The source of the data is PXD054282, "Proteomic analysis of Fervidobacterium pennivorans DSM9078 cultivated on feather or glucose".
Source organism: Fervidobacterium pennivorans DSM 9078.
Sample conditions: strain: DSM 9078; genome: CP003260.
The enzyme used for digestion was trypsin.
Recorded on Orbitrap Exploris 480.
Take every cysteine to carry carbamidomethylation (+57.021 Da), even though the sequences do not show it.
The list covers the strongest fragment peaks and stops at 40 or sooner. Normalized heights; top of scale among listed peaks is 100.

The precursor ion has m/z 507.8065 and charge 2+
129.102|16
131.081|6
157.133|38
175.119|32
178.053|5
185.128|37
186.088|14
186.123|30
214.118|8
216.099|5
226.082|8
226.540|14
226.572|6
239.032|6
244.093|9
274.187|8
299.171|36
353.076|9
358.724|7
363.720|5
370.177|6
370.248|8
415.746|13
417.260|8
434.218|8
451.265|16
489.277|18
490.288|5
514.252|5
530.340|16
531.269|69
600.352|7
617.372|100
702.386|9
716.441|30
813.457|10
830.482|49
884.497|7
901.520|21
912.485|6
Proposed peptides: {"LANVSINRK": "secure, 99%"}
Modifications: none
Calculated monoisotopic mass: 1013.5982 Da
Mass error: +0.3 ppm
Bonds covered: 6 of 8
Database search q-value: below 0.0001
From protein: Large ribosomal subunit protein bL20 (rplT, H9UA49)
Position in protein: 84-92
Observed mass: 1013.598 Da
Order not shown by the fragments: N7-K9
Explained peaks: 129.10: y1-H2O; 157.13: a2; 185.13: b2; 186.09: internal AN; 186.12: internal NV-CO; 214.12: internal NV; 299.17: b3; 358.72: y6(2+); 415.75: y7(2+); 417.26: y3; 451.27: y8(2+); 530.34: y4; 600.35: y5-NH3; 617.37: y5; 716.44: y6; 813.46: y7-NH3; 830.48: y7; 884.50: y8-NH3; 901.52: y8